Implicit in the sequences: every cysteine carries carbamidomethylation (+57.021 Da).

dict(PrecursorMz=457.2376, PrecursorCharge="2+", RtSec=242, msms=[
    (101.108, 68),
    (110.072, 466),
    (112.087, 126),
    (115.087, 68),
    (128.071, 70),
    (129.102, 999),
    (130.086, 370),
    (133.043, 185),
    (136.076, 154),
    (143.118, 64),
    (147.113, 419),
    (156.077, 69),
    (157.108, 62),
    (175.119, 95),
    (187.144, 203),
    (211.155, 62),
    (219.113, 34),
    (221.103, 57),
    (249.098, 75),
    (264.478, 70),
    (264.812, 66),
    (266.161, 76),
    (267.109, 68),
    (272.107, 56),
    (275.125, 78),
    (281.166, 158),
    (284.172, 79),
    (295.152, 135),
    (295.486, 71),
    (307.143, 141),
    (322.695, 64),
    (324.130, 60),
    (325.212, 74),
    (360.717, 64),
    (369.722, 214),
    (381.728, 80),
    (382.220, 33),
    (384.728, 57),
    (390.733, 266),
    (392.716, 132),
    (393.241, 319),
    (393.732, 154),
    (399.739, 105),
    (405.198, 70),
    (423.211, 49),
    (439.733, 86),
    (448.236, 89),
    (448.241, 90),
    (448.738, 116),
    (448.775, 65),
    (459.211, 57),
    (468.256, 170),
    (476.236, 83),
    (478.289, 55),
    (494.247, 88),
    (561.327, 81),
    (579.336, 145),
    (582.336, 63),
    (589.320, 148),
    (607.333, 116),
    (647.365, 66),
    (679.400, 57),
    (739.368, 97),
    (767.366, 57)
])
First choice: EHRAICK, 99%
Modified residues: only the fixed ones
Elemental formula: C37H64N14O11S
Calculated mass: 912.4600 Da
Precursor error: +0.7 ppm
Intensity explained: 51%
Protein match: WD repeat-containing protein 3 (Wdr3, Q8BHB4)
Organism: Mus musculus
Neutral mass: 912.461 Da
Peak labels: imm(K) 101.11 | imm(H) 110.07 | imm(R-NH3) 112.09 | y1-H2O 129.10 | y1-NH3 130.09 | imm(C(cam)) 133.04 | y1 147.11 | b2-H2O 249.10 | b2 267.11 | y2 307.14 | y6^2 392.72 | b3-H2O 405.20 | b3 423.21 | p-H2O^2 448.24 | b4-H2O 476.24 | HRAI internal 478.29 | b4 494.25 | a5 579.34 | b5-H2O 589.32 | b5 607.33 | y5 647.37 | a6 739.37 | b6 767.37

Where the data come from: Sample species: Mus musculus. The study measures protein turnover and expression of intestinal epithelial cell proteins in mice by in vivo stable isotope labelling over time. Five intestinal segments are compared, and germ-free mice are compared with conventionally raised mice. Experimental condition: fraction: SAX fraction pH 11. Enzyme: trypsin. Peptides were fragmented with HCD.